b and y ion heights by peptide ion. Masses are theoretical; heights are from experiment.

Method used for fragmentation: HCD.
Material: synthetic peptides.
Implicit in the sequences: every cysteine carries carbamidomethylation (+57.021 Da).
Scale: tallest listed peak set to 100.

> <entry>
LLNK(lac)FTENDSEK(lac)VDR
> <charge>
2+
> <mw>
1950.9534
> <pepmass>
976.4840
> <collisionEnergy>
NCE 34
add_peak(175.119, 49) [y1]
add_peak(227.175, 20) [b2]
add_peak(290.146, 11) [y2]
add_peak(341.218, 15) [b3]
add_peak(389.214, 11) [y3]
add_peak(541.334, 17) [b4]
add_peak(589.330, 17) [y4]
add_peak(718.373, 5) [y5]
add_peak(805.405, 44) [y6]
add_peak(920.432, 23) [y7]
add_peak(1034.475, 40) [y8]
add_peak(1163.517, 38) [y9]
add_peak(1264.565, 100) [y10]
add_peak(1411.634, 80) [y11]
add_peak(1611.750, 13) [y12]
add_peak(1725.793, 10) [y13]
END

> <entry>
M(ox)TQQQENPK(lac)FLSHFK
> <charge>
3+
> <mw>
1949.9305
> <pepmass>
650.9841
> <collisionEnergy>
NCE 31
add_peak(147.113, 64) [y1]
add_peak(249.090, 29) [b2]
add_peak(259.640, 2) [y4^2]
add_peak(294.181, 21) [y2]
add_peak(316.182, 3) [y5^2]
add_peak(377.149, 17) [b3]
add_peak(389.716, 4) [y6^2]
add_peak(431.240, 23) [y3]
add_peak(489.774, 3) [y7^2]
add_peak(505.208, 20) [b4]
add_peak(518.272, 43) [y4]
add_peak(538.300, 100) [y8^2]
add_peak(595.322, 12) [y9^2]
add_peak(631.356, 28) [y5]
add_peak(633.266, 56) [b5]
add_peak(659.843, 1) [y10^2]
add_peak(717.340, 1) [b11^2]
add_peak(723.872, 7) [y11^2]
add_peak(762.309, 7) [b6]
add_peak(778.425, 85) [y6]
add_peak(787.902, 2) [y12^2]
add_peak(829.386, 2) [b13^2]
add_peak(851.931, 3) [y13^2]
add_peak(876.352, 10) [b7]
add_peak(902.455, 4) [y14^2]
add_peak(973.404, 6) [b8]
add_peak(978.541, 18) [y7]
add_peak(1075.594, 60) [y8]
add_peak(1173.521, 1) [b9]
add_peak(1189.636, 9) [y9]
add_peak(1318.679, 7) [y10]
add_peak(1320.589, 1) [b10]
add_peak(1446.738, 2) [y11]
END

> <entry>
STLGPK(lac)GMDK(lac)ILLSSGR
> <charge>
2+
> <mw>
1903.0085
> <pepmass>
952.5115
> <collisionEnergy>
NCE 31
add_peak(175.119, 12) [y1]
add_peak(189.087, 17) [b2]
add_peak(232.140, 15) [y2]
add_peak(302.171, 4) [b3]
add_peak(319.172, 26) [y3]
add_peak(359.193, 14) [b4]
add_peak(406.204, 86) [y4]
add_peak(519.289, 55) [y5]
add_peak(632.373, 55) [y6]
add_peak(656.361, 7) [b6]
add_peak(713.383, 3) [b7]
add_peak(724.893, 3) [y12^2]
add_peak(745.457, 23) [y7]
add_peak(773.419, 65) [y13^2]
add_peak(793.429, 3) [b14^2]
add_peak(801.930, 39) [y14^2]
add_peak(844.423, 1) [b8]
add_peak(858.472, 3) [y15^2]
add_peak(945.573, 30) [y8]
add_peak(1060.600, 25) [y9]
add_peak(1159.566, 2) [b10]
add_peak(1191.640, 22) [y10]
add_peak(1248.662, 100) [y11]
add_peak(1448.778, 13) [y12]
add_peak(1545.830, 20) [y13]
add_peak(1602.852, 14) [y14]
END

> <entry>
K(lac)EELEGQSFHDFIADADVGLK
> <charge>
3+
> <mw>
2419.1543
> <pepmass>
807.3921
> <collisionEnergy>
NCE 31
add_peak(147.113, 30) [y1]
add_peak(260.197, 13) [y2]
add_peak(266.160, 2) [y5^2]
add_peak(317.218, 37) [y3]
add_peak(330.166, 80) [b2]
add_peak(416.287, 49) [y4]
add_peak(459.209, 100) [b3]
add_peak(572.293, 19) [b4]
add_peak(582.301, 2) [y11^2]
add_peak(602.351, 40) [y6]
add_peak(650.830, 6) [y12^2]
add_peak(686.804, 2) [b11^2]
add_peak(701.335, 2) [b5]
add_peak(717.378, 4) [y7]
add_peak(724.364, 8) [y13^2]
add_peak(758.357, 2) [b6]
add_peak(760.339, 7) [b12^2]
add_peak(767.880, 4) [y14^2]
add_peak(788.415, 20) [y8]
add_peak(831.910, 8) [y15^2]
add_peak(860.420, 41) [y16^2]
add_peak(901.499, 12) [y9]
add_peak(909.913, 2) [b15^2]
add_peak(924.942, 6) [y17^2]
add_peak(945.431, 13) [b16^2]
add_peak(973.447, 5) [b8]
add_peak(981.484, 12) [y18^2]
add_peak(1046.005, 26) [y19^2]
add_peak(1048.567, 12) [y10]
add_peak(1110.526, 19) [y20^2]
add_peak(1137.532, 8) [b20^2]
add_peak(1163.594, 19) [y11]
add_peak(1300.653, 6) [y12]
add_peak(1447.722, 2) [y13]
add_peak(1519.670, 2) [b12]
add_peak(1703.791, 2) [b14]
END

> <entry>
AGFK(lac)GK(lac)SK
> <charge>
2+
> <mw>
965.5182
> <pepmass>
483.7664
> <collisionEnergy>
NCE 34
add_peak(129.066, 14) [b2]
add_peak(147.113, 100) [y1]
add_peak(234.145, 21) [y2]
add_peak(276.134, 8) [b3]
add_peak(419.737, 11) [y6^2]
add_peak(434.261, 12) [y3]
add_peak(491.282, 98) [y4]
add_peak(691.398, 59) [y5]
add_peak(838.467, 13) [y6]
add_peak(895.488, 13) [y7]
END

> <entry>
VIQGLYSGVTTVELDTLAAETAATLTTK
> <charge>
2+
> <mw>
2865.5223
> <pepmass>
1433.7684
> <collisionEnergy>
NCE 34
add_peak(147.113, 17) [y1]
add_peak(213.160, 13) [b2]
add_peak(248.160, 13) [y2]
add_peak(341.218, 21) [b3]
add_peak(349.208, 39) [y3]
add_peak(398.240, 100) [b4]
add_peak(462.292, 28) [y4]
add_peak(511.324, 33) [b5]
add_peak(563.340, 54) [y5]
add_peak(634.377, 41) [y6]
add_peak(674.387, 17) [b6]
add_peak(705.414, 31) [y7]
add_peak(806.462, 53) [y8]
add_peak(818.441, 27) [b8]
add_peak(917.509, 22) [b9]
add_peak(935.504, 29) [y9]
add_peak(1006.542, 49) [y10]
add_peak(1018.557, 20) [b10]
add_peak(1077.579, 46) [y11]
add_peak(1190.663, 20) [y12]
add_peak(1291.710, 35) [y13]
add_peak(1406.737, 26) [y14]
add_peak(1519.821, 31) [y15]
add_peak(1648.864, 38) [y16]
add_peak(1747.932, 18) [y17]
add_peak(1950.028, 29) [y19]
END

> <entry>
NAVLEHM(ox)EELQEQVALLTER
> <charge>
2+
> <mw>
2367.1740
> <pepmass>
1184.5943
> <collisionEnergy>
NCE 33
add_peak(175.119, 55) [y1]
add_peak(186.087, 53) [b2]
add_peak(285.156, 100) [b3]
add_peak(304.162, 14) [y2]
add_peak(398.240, 23) [b4]
add_peak(405.209, 36) [y3]
add_peak(518.293, 36) [y4]
add_peak(527.282, 18) [b5]
add_peak(631.377, 24) [y5]
add_peak(664.341, 26) [b6]
add_peak(702.414, 42) [y6]
add_peak(801.483, 19) [y7]
add_peak(811.377, 9) [b7]
add_peak(921.457, 12) [y15^2]
add_peak(929.541, 29) [y8]
add_peak(1058.584, 40) [y9]
add_peak(1182.546, 9) [b10]
add_peak(1186.643, 52) [y10]
add_peak(1299.727, 35) [y11]
add_peak(1428.769, 31) [y12]
add_peak(1557.812, 53) [y13]
END

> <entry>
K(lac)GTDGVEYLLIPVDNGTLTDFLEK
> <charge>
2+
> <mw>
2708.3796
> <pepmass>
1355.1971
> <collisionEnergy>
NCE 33
add_peak(147.113, 7) [y1]
add_peak(258.145, 13) [b2]
add_peak(276.155, 5) [y2]
add_peak(359.193, 7) [b3]
add_peak(389.239, 4) [y3]
add_peak(474.219, 13) [b4]
add_peak(531.241, 5) [b5]
add_peak(536.308, 13) [y4]
add_peak(630.309, 8) [b6]
add_peak(651.335, 7) [y5]
add_peak(752.383, 15) [y6]
add_peak(759.352, 7) [b7]
add_peak(865.467, 9) [y7]
add_peak(872.444, 3) [b16^2]
add_peak(922.415, 10) [b8]
add_peak(966.514, 5) [y8]
add_peak(1023.536, 9) [y9]
add_peak(1035.499, 10) [b9]
add_peak(1137.579, 18) [y10]
add_peak(1148.583, 10) [b10]
add_peak(1252.606, 9) [y11]
add_peak(1448.727, 100) [y13]
add_peak(1561.811, 13) [y14]
add_peak(1674.895, 6) [y15]
END

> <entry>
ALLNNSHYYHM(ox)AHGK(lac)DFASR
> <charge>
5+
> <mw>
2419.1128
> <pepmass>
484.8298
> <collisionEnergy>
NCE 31
add_peak(167.098, 5) [y3^2]
add_peak(175.119, 38) [y1]
add_peak(185.128, 42) [b2]
add_peak(240.632, 4) [y4^2]
add_peak(262.151, 25) [y2]
add_peak(333.188, 30) [y3]
add_peak(412.255, 4) [b4]
add_peak(454.208, 8) [b11^3]
add_peak(480.257, 25) [y4]
add_peak(495.244, 11) [y8^2]
add_peak(530.762, 10) [y9^2]
add_peak(595.283, 23) [y5]
add_peak(603.271, 7) [y14^3]
add_peak(604.280, 24) [y10^2]
add_peak(613.330, 26) [b6]
add_peak(632.281, 3) [y15^3]
add_peak(670.295, 22) [y16^3]
add_peak(672.809, 8) [y11^2]
add_peak(708.310, 100) [y17^3]
add_peak(746.004, 23) [y18^3]
add_peak(754.341, 19) [y12^2]
add_peak(795.400, 2) [y6]
add_peak(835.873, 8) [y13^2]
add_peak(852.421, 12) [y7]
add_peak(904.402, 2) [y14^2]
add_peak(947.918, 13) [y15^2]
add_peak(970.939, 3) [b16^2]
add_peak(989.480, 2) [y8]
END

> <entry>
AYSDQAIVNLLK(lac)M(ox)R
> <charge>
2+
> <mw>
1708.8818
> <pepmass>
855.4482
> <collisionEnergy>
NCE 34
add_peak(175.119, 39) [y1]
add_peak(235.108, 50) [b2]
add_peak(322.140, 8) [b3]
add_peak(322.154, 16) [y2]
add_peak(437.167, 6) [b4]
add_peak(522.270, 36) [y3]
add_peak(565.225, 14) [b5]
add_peak(635.354, 23) [y4]
add_peak(636.262, 35) [b6]
add_peak(748.439, 16) [y5]
add_peak(749.346, 8) [b7]
add_peak(862.482, 64) [y6]
add_peak(961.550, 100) [y7]
add_peak(1074.634, 46) [y8]
add_peak(1145.671, 45) [y9]
add_peak(1273.730, 11) [y10]
add_peak(1475.789, 8) [y12]
END

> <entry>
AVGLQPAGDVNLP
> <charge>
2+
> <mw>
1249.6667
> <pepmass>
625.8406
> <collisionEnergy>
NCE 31
add_peak(116.071, 100) [y1]
add_peak(171.113, 16) [b2]
add_peak(228.134, 18) [b3]
add_peak(229.155, 14) [y2]
add_peak(341.218, 16) [b4]
add_peak(343.198, 2) [y3]
add_peak(469.277, 14) [b5]
add_peak(557.293, 1) [y5]
add_peak(566.330, 4) [b6]
add_peak(614.314, 1) [y6]
add_peak(637.367, 2) [b7]
add_peak(685.352, 3) [y7]
add_peak(782.404, 4) [y8]
add_peak(809.415, 7) [b9]
add_peak(908.484, 6) [b10]
add_peak(910.463, 1) [y9]
add_peak(1022.527, 12) [b11]
add_peak(1023.547, 9) [y10]
add_peak(1135.611, 12) [b12]
END

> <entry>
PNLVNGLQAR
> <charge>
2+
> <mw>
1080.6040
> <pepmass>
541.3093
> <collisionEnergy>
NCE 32
add_peak(175.119, 70) [y1]
add_peak(212.103, 100) [b2]
add_peak(246.156, 5) [y2]
add_peak(325.187, 52) [b3]
add_peak(374.215, 19) [y3]
add_peak(424.255, 6) [b4]
add_peak(487.299, 10) [y4]
add_peak(544.320, 22) [y5]
add_peak(658.363, 70) [y6]
add_peak(757.432, 47) [y7]
add_peak(870.516, 32) [y8]
add_peak(984.559, 36) [y9]
END